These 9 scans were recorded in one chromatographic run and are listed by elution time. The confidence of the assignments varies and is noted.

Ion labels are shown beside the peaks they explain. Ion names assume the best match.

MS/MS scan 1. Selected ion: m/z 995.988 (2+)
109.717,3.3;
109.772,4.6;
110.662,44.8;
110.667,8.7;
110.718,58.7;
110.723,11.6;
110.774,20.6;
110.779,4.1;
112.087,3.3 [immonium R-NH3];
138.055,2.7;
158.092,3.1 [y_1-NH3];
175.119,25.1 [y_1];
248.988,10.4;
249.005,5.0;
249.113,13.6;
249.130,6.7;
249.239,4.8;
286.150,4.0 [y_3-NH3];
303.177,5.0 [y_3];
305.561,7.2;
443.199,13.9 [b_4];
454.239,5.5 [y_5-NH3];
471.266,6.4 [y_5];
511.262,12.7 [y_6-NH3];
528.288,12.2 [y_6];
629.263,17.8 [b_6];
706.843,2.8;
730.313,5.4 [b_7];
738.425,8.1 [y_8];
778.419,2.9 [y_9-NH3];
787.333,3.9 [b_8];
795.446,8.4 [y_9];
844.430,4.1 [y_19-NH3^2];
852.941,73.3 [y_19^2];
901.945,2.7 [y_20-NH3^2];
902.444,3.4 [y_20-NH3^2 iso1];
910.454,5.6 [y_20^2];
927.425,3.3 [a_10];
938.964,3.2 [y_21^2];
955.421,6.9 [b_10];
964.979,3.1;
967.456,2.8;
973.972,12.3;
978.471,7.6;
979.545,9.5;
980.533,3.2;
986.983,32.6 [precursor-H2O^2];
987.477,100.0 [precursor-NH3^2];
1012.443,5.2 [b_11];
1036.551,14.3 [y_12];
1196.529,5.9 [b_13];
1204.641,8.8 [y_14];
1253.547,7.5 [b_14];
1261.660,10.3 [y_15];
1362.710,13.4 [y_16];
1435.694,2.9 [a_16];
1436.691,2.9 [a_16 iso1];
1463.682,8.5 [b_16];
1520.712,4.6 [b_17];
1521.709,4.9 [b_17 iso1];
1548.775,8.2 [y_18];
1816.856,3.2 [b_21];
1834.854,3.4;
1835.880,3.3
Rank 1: NGDRGETGPAGP[Oxidation]AGPIGPAGAR [75%] / something unlisted [25%]
Observed mass: 1989.961 Da

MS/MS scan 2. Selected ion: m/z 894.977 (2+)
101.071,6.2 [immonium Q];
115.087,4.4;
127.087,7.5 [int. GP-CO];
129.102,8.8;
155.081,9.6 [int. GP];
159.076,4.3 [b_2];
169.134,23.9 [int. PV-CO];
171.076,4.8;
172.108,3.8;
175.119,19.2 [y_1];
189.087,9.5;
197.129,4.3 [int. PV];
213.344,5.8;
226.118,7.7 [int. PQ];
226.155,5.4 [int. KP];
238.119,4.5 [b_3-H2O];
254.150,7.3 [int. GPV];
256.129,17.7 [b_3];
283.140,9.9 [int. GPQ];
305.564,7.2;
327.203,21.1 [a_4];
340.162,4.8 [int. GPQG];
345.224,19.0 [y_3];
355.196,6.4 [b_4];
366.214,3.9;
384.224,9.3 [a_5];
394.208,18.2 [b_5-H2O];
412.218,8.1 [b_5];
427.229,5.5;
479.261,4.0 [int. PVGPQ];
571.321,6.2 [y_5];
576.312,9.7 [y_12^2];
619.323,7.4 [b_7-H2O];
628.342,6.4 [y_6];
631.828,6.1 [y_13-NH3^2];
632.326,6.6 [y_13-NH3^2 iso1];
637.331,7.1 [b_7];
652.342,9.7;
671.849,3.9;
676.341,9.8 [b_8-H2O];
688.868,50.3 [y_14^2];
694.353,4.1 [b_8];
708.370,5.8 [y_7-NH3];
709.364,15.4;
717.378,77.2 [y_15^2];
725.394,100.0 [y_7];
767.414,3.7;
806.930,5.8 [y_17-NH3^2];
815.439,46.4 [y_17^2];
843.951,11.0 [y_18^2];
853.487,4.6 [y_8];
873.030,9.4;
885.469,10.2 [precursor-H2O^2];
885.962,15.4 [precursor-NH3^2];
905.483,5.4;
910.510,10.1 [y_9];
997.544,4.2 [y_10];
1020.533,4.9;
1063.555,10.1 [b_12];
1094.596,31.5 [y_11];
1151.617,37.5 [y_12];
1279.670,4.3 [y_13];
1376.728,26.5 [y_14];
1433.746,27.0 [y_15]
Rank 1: TGPVGPQGPSGKPGPEGLR at M+1 [99%]
Modifications: none
Chemical formula: C77H126N24O25
Cleavages seen: 16 of 18
Observed mass: 1787.939 Da (M+1 peak)

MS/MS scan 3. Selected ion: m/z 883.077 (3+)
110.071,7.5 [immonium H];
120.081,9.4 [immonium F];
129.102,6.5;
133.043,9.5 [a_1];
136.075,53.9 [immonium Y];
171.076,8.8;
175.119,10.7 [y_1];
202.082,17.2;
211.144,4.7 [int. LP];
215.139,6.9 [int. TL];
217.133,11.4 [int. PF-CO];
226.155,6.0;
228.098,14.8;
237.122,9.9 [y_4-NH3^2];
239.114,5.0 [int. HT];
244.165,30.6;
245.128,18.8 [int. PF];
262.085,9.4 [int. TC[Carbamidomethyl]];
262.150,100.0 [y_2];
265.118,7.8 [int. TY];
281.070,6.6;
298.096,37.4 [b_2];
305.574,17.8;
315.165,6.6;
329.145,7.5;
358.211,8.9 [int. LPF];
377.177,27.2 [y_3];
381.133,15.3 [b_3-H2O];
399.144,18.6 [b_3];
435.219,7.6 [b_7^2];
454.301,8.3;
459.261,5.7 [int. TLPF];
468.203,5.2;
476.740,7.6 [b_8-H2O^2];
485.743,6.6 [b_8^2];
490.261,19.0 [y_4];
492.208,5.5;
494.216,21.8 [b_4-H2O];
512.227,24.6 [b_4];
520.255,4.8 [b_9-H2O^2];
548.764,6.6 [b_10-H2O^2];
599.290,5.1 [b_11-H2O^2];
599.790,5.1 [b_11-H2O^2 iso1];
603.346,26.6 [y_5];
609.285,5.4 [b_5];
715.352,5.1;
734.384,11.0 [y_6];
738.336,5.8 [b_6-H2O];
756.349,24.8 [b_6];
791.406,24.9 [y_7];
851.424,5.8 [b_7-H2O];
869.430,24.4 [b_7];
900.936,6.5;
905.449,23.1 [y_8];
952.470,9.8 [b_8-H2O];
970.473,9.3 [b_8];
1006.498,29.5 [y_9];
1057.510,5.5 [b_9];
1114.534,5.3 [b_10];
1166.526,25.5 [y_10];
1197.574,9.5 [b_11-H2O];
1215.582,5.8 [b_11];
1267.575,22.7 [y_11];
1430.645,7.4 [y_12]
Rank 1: C[Carbamidomethyl]HTLPFITSGTYTC[Carbamidomethyl]TNGMLLDSR at M+2 [99%]
Modifications: carbamidomethylation on C1 and carbamidomethylation on C14
Chemical formula: C112H177N31O37S3
Cleavages seen: 21 of 22
Observed mass: 2646.209 Da (M+2 peak)

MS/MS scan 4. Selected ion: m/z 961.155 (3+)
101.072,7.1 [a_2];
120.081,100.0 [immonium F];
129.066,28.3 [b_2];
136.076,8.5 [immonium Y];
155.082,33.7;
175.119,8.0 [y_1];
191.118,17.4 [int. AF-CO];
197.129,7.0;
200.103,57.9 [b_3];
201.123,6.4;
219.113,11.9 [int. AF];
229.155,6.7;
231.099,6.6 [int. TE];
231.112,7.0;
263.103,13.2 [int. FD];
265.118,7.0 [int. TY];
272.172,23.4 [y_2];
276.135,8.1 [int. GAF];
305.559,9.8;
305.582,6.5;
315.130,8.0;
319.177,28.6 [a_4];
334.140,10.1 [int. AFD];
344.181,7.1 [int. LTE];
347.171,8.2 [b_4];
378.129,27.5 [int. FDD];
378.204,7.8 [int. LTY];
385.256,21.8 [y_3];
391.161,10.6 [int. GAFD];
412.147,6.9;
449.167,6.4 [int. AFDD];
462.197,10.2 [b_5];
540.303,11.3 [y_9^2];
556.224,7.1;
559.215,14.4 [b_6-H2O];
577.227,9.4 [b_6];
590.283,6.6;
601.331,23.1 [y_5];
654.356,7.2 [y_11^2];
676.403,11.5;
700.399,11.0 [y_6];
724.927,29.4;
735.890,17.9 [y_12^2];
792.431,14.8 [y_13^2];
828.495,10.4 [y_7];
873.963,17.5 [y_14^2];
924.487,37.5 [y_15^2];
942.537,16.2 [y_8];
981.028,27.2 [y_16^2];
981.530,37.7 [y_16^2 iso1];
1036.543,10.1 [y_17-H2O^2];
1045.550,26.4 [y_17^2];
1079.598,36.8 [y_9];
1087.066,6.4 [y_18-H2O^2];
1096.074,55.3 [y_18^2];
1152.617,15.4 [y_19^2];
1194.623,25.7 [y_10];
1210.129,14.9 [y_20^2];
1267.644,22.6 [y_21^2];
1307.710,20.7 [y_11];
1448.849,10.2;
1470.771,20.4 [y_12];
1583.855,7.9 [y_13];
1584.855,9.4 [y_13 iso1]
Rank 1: AGAFDDLTELTYLYLDHNKVSELPR at M+1 [99%]
Modifications: none
Chemical formula: C130H198N32O42
Cleavages seen: 22 of 24
Observed mass: 2880.443 Da (M+1 peak)

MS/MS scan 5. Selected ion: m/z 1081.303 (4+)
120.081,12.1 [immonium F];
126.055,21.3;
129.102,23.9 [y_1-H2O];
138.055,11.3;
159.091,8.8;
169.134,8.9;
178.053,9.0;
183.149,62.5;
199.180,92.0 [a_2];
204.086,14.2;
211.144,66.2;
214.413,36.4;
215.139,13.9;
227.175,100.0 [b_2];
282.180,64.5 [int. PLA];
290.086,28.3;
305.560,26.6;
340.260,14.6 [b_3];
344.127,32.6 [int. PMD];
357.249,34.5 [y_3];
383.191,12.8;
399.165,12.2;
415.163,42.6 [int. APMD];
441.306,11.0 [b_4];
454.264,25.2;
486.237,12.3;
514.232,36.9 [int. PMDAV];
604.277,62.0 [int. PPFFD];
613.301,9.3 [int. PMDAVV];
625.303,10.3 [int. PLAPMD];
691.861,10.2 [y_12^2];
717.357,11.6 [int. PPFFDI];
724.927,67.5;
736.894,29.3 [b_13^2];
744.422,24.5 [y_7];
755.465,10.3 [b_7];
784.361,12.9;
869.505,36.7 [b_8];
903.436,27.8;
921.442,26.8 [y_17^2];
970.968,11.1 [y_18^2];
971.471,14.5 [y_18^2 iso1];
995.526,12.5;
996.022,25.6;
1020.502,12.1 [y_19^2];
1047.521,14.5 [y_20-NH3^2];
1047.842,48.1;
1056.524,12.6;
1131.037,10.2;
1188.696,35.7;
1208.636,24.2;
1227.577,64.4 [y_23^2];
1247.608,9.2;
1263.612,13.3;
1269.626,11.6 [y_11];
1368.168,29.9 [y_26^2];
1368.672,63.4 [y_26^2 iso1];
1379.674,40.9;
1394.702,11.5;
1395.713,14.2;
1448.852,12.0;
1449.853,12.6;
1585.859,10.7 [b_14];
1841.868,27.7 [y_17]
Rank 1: LILTEGKNPPFFDIPLAPMDAVVGESADLEC[Carbamidomethyl]HVTGTQPIK at M+2 [90%]
Modifications: carbamidomethylation on C31
Chemical formula: C194H307N47O60S2
Cleavages seen: 15 of 39
Observed mass: 4321.183 Da (M+2 peak)

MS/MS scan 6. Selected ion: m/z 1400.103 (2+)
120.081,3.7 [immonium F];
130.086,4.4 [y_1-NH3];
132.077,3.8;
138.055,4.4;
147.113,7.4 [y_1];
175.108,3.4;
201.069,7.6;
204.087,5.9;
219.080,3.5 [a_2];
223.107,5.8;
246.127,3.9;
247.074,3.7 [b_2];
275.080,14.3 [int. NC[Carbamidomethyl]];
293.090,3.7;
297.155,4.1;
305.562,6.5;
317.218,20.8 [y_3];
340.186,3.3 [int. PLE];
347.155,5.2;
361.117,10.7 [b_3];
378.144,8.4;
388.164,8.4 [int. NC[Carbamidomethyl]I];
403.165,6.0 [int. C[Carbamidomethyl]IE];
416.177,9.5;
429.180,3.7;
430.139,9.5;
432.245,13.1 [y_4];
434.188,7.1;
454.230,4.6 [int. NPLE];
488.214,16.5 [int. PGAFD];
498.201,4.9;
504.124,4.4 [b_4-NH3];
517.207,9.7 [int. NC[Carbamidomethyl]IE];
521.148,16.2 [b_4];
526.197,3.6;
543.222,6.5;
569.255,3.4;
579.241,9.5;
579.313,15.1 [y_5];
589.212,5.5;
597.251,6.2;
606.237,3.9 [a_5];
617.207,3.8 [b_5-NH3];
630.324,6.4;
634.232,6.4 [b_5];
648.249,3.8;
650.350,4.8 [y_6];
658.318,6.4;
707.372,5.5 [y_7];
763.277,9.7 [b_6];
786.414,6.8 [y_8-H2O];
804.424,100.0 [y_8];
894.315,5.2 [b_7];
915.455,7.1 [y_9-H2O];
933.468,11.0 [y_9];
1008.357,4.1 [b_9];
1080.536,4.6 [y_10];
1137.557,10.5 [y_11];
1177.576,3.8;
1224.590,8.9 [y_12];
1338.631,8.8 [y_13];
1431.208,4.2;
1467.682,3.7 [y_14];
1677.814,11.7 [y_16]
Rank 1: N[Deamidated]MNC[Carbamidomethyl]IEMGGNPLENSGFEPGAFDGLK [80%] / NMN[Deamidated]C[Carbamidomethyl]IEMGGNPLENSGFEPGAFDGLK [15%]
The peaks do not settle the modification site.
Observed mass: 2798.191 Da

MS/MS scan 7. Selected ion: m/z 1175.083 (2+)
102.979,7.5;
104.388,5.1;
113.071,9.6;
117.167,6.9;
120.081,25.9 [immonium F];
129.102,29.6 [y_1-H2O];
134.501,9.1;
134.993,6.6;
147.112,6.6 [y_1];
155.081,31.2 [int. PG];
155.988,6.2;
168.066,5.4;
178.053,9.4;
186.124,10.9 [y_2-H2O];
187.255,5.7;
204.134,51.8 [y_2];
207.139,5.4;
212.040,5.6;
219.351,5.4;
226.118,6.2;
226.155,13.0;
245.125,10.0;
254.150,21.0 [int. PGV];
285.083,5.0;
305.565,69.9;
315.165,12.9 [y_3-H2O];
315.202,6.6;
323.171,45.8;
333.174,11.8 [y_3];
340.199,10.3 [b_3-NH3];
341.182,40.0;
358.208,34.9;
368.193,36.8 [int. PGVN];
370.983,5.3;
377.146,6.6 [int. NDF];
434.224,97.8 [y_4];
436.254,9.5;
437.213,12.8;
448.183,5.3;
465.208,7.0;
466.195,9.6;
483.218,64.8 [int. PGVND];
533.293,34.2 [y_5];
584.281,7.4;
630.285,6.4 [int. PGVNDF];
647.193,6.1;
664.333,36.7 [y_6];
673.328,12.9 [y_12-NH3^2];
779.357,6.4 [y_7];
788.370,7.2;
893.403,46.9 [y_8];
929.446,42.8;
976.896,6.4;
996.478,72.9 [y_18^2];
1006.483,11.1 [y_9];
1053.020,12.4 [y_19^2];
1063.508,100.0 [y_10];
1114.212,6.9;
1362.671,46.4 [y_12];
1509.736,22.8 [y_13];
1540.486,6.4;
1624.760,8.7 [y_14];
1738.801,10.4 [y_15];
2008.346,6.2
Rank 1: RSLPGVNDFWLGINDMVTEGK at M+1 [75%] / RSLPGVN[Deamidated]DFWLGINDMVTEGK [10%]
Either deamidation, or the instrument picked a heavier isotope.
Observed mass: 2348.151 Da (M+1 peak)

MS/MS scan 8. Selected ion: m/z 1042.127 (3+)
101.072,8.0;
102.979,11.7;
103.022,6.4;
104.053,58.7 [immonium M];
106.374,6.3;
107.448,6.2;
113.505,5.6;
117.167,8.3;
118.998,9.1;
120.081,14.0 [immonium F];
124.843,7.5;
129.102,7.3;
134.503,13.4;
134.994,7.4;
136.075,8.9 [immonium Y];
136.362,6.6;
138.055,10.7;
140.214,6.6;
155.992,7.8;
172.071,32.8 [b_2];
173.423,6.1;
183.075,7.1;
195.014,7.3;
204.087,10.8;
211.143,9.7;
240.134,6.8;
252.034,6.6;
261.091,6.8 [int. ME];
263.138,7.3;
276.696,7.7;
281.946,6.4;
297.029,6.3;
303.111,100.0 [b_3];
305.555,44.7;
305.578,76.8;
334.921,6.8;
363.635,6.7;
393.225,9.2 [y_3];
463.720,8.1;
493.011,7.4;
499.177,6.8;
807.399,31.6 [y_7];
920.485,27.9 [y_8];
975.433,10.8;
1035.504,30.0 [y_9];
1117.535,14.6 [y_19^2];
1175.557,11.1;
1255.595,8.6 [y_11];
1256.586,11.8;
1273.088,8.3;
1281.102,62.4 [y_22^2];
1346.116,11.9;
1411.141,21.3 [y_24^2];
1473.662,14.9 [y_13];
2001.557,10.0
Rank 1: NGMMEPDDFRAC[Carbamidomethyl]LISMGYDLGEVEFAR at M+1 [90%]
Modifications: carbamidomethylation on C12
Chemical formula: C133H203N35O44S4
Cleavages seen: 10 of 26
Observed mass: 3123.359 Da (M+1 peak)

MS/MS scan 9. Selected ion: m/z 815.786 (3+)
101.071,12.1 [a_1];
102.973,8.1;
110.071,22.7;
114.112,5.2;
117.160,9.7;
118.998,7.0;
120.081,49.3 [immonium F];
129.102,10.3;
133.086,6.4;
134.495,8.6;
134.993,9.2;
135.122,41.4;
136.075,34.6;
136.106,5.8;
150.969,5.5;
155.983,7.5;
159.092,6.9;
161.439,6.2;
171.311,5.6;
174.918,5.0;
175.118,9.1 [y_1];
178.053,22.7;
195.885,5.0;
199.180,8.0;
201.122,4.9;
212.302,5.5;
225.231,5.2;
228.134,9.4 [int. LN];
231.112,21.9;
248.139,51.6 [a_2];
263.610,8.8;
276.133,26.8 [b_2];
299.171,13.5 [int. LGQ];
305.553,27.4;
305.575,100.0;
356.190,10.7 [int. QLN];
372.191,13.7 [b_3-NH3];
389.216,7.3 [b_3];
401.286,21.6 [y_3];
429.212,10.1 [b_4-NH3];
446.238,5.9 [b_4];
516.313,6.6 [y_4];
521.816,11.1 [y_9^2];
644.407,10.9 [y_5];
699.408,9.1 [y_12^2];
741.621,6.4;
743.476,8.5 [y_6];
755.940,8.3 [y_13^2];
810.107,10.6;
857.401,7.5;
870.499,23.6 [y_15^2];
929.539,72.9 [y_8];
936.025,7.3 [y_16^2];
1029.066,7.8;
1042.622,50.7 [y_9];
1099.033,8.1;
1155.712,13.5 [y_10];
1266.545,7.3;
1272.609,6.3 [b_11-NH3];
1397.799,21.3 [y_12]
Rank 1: QFLGQMTQLNQLLGEVKDLLR at M+1 [98%]
Modifications: none
Chemical formula: C108H182N30O32S
Cleavages seen: 15 of 20
Observed mass: 2444.336 Da (M+1 peak)

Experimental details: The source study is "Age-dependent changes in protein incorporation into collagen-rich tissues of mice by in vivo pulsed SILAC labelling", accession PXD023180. Organism: Mus musculus. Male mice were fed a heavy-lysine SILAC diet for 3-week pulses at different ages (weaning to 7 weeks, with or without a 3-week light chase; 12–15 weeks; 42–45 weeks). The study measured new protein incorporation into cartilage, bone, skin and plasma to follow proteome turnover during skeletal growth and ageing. Bone/cartilage: DTT/IAA, 4 M GuHCl, trypsin; plasma and cryomilled skin: urea/SDS extraction, methanol/chloroform precipitation, trypsin; C18 SPE. Nano-LC (50 cm EASY-Spray, 60 min gradient) on Orbitrap Fusion Lumos or Q Exactive HF. Sample details: treatment: pulsed SILAC heavy lysine diet. Digestion: trypsin. The spectra were recorded with HCD fragmentation.